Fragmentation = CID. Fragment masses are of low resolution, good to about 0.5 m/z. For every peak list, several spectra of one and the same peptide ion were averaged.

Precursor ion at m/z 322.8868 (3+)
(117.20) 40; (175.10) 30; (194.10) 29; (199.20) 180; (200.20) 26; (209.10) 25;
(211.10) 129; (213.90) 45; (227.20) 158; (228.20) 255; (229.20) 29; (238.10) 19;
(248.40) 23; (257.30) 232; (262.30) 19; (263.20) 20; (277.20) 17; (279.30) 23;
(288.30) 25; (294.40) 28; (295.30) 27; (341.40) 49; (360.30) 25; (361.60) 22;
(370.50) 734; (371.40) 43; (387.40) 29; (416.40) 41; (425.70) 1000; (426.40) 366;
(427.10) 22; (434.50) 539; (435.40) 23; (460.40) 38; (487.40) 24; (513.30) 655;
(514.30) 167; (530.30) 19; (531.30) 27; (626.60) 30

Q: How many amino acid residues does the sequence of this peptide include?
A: The peptide has 8 residues.

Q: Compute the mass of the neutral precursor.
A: 965.639 Da [(m/z − 1.00728) × 3].

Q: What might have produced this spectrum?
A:
#1 VQIIPLRK	99%

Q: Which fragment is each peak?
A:
* 211.10 = b_2-NH3
* 228.20 = b_2
* 257.30 = y_4 2+
* 341.40 = b_3
* 370.50 = y_6 2+
* 416.40 = y_3
* 434.50 = y_7 2+
* 513.30 = y_4
* 514.30 = y_4 isotope
* 626.60 = y_5

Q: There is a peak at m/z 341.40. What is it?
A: The ion observed at m/z 341.40 is b_3. It represents the first 3 residues (VQI), charge 1+.

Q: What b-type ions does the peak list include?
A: b2 and b3.

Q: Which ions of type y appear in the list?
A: y3, y4, y5, y6 and y7.

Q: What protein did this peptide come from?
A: UPF0053 protein YegH (yegH, P76389), residues 512 to 519.